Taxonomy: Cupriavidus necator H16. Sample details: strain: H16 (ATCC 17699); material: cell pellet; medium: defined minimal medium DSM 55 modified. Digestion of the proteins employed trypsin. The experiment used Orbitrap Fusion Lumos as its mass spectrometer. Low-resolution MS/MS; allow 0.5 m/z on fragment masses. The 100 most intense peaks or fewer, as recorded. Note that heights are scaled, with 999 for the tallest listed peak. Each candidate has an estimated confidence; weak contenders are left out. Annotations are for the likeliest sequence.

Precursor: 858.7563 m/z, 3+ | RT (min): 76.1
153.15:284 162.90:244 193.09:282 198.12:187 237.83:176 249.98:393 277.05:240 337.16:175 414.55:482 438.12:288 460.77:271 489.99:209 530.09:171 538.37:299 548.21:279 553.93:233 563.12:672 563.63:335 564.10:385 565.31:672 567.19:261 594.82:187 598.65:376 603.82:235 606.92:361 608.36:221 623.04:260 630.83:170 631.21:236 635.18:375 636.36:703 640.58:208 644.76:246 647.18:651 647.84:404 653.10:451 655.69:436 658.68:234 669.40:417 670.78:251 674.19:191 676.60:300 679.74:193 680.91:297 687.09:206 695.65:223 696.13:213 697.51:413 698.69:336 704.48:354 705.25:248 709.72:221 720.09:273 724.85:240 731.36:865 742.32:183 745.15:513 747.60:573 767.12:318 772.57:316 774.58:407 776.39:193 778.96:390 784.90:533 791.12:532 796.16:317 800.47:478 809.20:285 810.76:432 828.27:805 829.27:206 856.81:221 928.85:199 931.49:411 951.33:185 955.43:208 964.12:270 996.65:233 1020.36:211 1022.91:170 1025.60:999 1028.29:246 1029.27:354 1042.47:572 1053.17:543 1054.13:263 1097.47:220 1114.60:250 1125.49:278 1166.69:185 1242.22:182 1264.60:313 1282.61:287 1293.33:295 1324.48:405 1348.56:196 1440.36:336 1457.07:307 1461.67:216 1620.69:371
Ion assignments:
* 153.15 = b2-H2O+
* 647.18 = y13++
* 680.91 = b15-H2O++
* 731.36 = y7+
* 767.12 = y16++
* 800.47 = b18-H2O++
* 810.76 = y17++
* 828.27 = y8+
* 829.27 = y8+ isotope
* 955.43 = b10+
* 1028.29 = y10+
* 1042.47 = b11+
* 1125.49 = y11+
* 1461.67 = y15+
Candidate: VAADGSVNLQSAPAPAPAEPQGNGEAR (90%)
Calculated mass: 2573.2470 Da; Backbone bonds with an ion: 8 of 26; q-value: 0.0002; Protein: RNA polymerase sigma-54 factor (rpoN, P28615); Position in protein: 60-86; Taxon: Cupriavidus necator; Precursor neutral mass: 2573.247 Da; Order not fixed by the main ion series: V1-Q10, P13-A14, P15-A16, A18-E19, Q21-R27